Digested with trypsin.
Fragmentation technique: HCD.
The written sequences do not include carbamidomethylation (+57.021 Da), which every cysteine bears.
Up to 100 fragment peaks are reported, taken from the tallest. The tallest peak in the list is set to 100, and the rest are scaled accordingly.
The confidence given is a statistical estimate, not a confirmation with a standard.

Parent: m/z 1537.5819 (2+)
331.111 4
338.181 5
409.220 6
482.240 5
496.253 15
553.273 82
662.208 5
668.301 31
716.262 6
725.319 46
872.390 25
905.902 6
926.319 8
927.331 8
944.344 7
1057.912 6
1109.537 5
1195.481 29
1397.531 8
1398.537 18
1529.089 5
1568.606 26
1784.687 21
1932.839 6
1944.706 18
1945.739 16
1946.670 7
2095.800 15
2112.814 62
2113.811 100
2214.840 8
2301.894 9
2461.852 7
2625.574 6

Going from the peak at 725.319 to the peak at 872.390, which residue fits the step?
The residue mass of phenylalanine (F) is 147.068, which matches the gap of 147.071.

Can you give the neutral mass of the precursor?
3073.149 Da [(m/z − 1.00728) × 2].

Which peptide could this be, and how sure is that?
#1 YSSEFCSTPACSEGNSDCYFGN(deam)GSAYR	0.99

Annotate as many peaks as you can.
2113.811 -> y19 M+1, 553.273 -> y5, 2112.814 -> y19, 725.319 -> y7, 668.301 -> y6, 1195.481 -> y10, 1568.606 -> y14, 872.390 -> y8, 1784.687 -> y16, 1944.706 -> y17, 2095.800 -> y19-NH3, 496.253 -> y4, 1397.531 -> y12, 944.344 -> b8-H2O, 409.220 -> y3, 1529.089 -> precursor-NH3²⁺, 338.181 -> y2